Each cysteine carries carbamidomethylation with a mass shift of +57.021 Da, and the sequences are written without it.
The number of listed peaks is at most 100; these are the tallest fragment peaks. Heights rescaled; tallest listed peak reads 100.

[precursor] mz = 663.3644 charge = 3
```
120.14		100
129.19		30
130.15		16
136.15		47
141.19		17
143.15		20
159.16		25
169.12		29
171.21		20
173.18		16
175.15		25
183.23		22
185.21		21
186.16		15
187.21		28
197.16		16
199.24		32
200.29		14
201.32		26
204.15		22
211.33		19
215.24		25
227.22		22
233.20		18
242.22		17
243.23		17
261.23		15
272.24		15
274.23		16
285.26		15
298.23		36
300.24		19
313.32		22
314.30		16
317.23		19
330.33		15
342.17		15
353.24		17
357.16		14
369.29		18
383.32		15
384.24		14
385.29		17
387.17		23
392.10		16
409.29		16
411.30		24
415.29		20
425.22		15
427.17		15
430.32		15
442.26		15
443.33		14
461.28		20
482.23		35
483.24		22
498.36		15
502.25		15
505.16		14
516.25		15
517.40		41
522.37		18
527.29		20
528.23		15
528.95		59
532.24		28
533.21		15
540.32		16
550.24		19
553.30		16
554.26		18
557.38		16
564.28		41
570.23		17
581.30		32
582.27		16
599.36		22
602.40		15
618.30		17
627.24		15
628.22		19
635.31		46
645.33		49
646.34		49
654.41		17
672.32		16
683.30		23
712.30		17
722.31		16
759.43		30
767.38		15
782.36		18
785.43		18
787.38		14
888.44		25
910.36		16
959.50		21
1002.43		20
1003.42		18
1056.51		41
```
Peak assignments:
F immonium 120.14
y2 204.15
y3 317.23
b3 387.17
y4 430.32
y5 517.40
y10(2+) 528.95
y11(2+) 602.40
y6 646.34
b5 672.32
y7 759.43
b6-H2O 767.38
b6 785.43
y8 888.44
y9 959.50
y10 1056.51
Potential peptides: {"EKEVWLFPAEIESLIGK": 0.99}
Mods: none
Monoisotopic mass: 1987.0666 Da
Precursor error: +2.4 ppm
Matched intensity: 23%
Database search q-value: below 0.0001
Residues the ladder does not order: E1-E3, V4-W5, G16-K17

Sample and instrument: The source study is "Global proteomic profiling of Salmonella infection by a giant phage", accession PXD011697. Sample species: Salmonella phage SPN3US. Conditions of this sample: material: cells; medium: M9CA medium with glucose. Proteolysis was carried out with trypsin. Recorded on Orbitrap Fusion Lumos. Fragment m/z values are accurate only to about 0.5.